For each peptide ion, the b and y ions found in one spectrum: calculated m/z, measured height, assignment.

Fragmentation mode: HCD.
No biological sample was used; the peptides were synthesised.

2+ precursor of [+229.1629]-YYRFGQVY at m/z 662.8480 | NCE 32
182.081 / 494 [y1]
281.150 / 209 [y2]
393.234 / 308 [b1]
458.748 / 198 [b5^2]
522.777 / 1000 [b6^2]
556.297 / 176 [b2]
572.311 / 659 [b7^2]
769.399 / 110 [y6]
916.488 / 209 [b5]
932.462 / 615 [y7]
1044.546 / 363 [b6]

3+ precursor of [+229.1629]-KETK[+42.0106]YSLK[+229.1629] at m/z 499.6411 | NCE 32
370.231 / 50 [y4^2]
376.276 / 640 [y1]
379.734 / 70 [b4^2]
461.266 / 530 [b5^2]
489.360 / 510 [y2]
504.782 / 180 [b6^2]
561.324 / 40 [b7^2]
570.329 / 30 [y7^2]
576.392 / 1000 [y3]
739.455 / 450 [y4]
758.461 / 240 [b4]

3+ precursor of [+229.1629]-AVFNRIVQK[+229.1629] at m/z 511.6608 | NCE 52
301.207 / 1000 [b1]
302.205 / 100 [y3^2]
376.276 / 380 [y1]
400.276 / 880 [b2]
409.248 / 80 [b5^2]
465.790 / 10 [b6^2]
504.334 / 210 [y2]
547.344 / 250 [b3]
603.403 / 130 [y3]
661.387 / 150 [b4]
716.487 / 30 [y4]

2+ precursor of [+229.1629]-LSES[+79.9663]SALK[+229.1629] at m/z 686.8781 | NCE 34
343.254 / 410 [b1]
376.276 / 1000 [y1]
430.286 / 190 [b2]
489.360 / 200 [y2]
559.329 / 220 [b3]
560.397 / 90 [y3]
997.480 / 50 [b7]